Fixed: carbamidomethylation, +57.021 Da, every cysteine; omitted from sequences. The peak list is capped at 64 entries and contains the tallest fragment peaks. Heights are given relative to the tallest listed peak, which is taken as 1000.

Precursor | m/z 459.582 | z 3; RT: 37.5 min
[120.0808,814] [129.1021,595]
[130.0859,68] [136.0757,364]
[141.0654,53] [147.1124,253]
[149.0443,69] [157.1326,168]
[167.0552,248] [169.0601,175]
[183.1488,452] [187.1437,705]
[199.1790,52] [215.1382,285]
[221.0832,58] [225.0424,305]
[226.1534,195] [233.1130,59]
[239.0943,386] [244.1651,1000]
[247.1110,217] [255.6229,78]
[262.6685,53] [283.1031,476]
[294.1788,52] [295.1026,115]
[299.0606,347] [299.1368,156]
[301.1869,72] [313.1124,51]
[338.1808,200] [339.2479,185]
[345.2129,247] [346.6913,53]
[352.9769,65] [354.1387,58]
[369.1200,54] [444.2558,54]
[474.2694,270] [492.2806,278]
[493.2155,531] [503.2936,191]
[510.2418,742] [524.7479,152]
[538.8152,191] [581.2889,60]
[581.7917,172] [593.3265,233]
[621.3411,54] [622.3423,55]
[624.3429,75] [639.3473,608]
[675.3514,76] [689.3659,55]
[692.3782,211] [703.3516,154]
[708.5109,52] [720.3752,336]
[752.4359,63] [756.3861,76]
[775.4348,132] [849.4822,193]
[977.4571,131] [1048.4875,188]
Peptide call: EGNARPIFFTPK
P(correct): 0.99
Molecular formula: C64H97N17O17
Monoisotopic mass: 1375.7248 Da
Explained intensity: 49%
Backbone bonds with an ion: 10 of 11
Taxon: Homo sapiens
Neutral mass: 1375.724 Da
Assigned peaks:
[120.0808,814] [immonium F] [129.1021,595] [y1-18]
[130.0859,68] [y1-17] [136.0757,364] [none]
[141.0654,53] [none] [147.1124,253] [y1]
[149.0443,69] [none] [157.1326,168] [none]
[167.0552,248] [none] [169.0601,175] [b2-18]
[183.1488,452] [none] [187.1437,705] [none]
[199.1790,52] [none] [215.1382,285] [none]
[221.0832,58] [none] [225.0424,305] [none]
[226.1534,195] [y2-18] [233.1130,59] [none]
[239.0943,386] [none] [244.1651,1000] [y2]
[247.1110,217] [none] [255.6229,78] [b5-18^2]
[262.6685,53] [none] [283.1031,476] [b3-18]
[294.1788,52] [none] [295.1026,115] [none]
[299.0606,347] [none] [299.1368,156] [none]
[301.1869,72] [none] [313.1124,51] [none]
[338.1808,200] [none] [339.2479,185] [none]
[345.2129,247] [y3] [346.6913,53] [none]
[352.9769,65] [none] [354.1387,58] [b4-18]
[369.1200,54] [none] [444.2558,54] [none]
[474.2694,270] [y4-18] [492.2806,278] [y4]
[493.2155,531] [none] [503.2936,191] [y8^2]
[510.2418,742] [b5-18] [524.7479,152] [none]
[538.8152,191] [y9^2] [581.2889,60] [none]
[581.7917,172] [none] [593.3265,233] [none]
[621.3411,54] [y5-18] [622.3423,55] [none]
[624.3429,75] [y11^2] [639.3473,608] [y5]
[675.3514,76] [none] [689.3659,55] [none]
[692.3782,211] [none] [703.3516,154] [none]
[708.5109,52] [none] [720.3752,336] [b7-18]
[752.4359,63] [y6] [756.3861,76] [none]
[775.4348,132] [none] [849.4822,193] [y7]
[977.4571,131] [none] [1048.4875,188] [none]

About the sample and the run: Sample from Homo sapiens. Protein digestion was performed with trypsin. Fragmentation | HCD.